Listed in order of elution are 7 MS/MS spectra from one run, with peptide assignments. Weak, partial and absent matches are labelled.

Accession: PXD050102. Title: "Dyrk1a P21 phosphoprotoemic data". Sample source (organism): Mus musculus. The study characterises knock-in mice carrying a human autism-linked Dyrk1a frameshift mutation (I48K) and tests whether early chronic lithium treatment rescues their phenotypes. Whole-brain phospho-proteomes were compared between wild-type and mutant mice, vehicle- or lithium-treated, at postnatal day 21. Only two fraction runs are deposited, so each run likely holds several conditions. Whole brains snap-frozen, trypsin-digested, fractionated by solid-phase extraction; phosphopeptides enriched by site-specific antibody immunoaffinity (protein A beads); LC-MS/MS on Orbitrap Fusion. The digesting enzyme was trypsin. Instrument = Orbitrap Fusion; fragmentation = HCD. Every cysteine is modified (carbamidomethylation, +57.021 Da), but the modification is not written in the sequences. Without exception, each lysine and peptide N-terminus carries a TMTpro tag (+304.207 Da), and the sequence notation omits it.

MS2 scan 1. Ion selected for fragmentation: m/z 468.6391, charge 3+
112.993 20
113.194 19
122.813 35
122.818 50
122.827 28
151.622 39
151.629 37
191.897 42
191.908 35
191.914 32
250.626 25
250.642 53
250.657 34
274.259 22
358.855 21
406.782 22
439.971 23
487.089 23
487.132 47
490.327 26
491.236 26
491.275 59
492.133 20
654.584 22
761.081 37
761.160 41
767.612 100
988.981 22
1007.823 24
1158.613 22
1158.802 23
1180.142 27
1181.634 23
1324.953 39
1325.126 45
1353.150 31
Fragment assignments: none
Possible identities: not identified

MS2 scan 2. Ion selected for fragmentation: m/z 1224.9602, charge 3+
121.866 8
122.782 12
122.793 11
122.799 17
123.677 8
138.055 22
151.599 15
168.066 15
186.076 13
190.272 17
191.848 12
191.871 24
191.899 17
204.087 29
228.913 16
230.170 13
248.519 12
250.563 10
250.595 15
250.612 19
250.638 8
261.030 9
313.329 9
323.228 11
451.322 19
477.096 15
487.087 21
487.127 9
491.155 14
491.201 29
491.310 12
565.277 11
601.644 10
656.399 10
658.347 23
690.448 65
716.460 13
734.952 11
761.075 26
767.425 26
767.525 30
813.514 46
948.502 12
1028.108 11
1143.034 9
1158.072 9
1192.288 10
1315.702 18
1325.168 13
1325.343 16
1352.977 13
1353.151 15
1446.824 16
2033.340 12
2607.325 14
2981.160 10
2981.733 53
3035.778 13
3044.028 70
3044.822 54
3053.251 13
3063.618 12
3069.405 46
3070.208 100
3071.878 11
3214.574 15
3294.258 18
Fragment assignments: none
Possible identities: no reliable match

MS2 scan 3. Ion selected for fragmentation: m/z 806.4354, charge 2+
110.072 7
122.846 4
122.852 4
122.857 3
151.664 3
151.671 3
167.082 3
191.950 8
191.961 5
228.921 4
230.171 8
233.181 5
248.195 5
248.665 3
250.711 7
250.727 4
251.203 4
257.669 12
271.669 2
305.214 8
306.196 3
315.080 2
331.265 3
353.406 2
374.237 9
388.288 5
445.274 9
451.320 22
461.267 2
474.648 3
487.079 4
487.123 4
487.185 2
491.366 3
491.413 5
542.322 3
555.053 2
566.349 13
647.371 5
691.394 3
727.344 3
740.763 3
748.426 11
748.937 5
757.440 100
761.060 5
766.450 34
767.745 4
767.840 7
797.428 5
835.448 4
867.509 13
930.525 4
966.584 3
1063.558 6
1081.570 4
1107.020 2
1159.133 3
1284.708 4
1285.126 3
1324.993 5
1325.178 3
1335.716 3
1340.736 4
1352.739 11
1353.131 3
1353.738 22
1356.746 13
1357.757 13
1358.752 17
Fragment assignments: none
Possible identities: not identified

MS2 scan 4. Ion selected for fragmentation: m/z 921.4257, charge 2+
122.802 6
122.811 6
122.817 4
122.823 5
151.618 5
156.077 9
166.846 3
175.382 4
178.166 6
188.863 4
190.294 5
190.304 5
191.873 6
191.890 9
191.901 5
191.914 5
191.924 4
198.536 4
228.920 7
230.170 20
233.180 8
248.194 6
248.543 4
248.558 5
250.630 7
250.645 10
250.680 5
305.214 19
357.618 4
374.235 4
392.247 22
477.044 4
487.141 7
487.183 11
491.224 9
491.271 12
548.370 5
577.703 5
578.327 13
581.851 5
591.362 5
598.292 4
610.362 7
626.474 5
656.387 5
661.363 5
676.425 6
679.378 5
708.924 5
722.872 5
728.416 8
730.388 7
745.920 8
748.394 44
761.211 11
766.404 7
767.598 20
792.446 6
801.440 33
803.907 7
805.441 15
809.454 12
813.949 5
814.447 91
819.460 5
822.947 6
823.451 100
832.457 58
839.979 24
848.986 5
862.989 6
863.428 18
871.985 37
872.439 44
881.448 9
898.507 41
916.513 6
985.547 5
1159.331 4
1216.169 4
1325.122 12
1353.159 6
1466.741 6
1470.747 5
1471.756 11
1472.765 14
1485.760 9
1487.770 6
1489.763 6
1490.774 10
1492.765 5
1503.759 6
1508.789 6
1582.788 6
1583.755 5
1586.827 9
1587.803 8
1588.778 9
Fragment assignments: 156.077 y(1) +H, 392.247 b(1) +S, 578.327 b(2) +W, 679.378 b(3) +T, 801.440 y(5)-98, 898.507 y(6)-98, 661.363 b(3)-18, 748.394 b(4)-98, 722.872 b(7)-98^2, 766.404 b(8)-98^2, 1588.778 b(9)-98, 872.439 precursor-98^2, 305.214 intact tag
Possible identities:
- SWTS(+79.97)PKS(+79.97)SGH | 20%
- SWTS(+79.97)PKSS(+79.97)GH | 10%

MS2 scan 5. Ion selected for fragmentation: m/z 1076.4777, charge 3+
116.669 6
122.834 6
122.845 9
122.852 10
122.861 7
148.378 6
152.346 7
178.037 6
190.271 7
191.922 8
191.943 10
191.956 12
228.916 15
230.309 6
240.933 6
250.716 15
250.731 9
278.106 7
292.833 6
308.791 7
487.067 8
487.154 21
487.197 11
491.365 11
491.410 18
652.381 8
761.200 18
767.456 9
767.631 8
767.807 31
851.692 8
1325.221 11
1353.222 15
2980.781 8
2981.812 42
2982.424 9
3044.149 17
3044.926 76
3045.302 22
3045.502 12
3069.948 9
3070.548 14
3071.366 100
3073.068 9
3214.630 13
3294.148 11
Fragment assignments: none
Possible identities: no reliable match

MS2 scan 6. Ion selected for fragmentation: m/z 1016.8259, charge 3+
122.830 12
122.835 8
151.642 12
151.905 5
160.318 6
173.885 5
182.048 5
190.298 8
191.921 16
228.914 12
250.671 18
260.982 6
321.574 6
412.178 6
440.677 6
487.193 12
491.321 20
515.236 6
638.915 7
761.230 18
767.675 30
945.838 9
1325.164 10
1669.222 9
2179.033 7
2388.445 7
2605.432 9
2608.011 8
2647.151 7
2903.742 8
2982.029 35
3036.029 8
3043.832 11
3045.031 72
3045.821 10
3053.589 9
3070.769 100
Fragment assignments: none
Possible identities: no reliable match

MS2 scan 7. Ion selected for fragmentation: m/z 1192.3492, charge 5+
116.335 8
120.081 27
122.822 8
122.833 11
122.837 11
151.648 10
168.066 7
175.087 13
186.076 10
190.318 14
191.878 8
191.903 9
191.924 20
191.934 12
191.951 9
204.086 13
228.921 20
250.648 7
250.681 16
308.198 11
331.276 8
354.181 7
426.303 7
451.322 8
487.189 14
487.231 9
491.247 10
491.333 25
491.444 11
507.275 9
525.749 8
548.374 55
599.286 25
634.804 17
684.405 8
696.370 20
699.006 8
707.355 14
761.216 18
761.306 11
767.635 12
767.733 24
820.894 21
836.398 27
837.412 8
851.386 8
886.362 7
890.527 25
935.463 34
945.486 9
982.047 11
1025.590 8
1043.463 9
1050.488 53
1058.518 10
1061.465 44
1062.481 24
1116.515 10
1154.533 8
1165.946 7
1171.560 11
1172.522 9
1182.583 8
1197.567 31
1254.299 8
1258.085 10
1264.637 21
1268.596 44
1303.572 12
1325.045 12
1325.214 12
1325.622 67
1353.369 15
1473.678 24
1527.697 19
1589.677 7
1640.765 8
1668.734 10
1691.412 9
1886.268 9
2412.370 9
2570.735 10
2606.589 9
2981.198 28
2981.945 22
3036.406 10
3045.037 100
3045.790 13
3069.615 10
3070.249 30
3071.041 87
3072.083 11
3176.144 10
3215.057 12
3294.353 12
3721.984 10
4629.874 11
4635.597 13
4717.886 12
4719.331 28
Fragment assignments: none
Possible identities: no confident match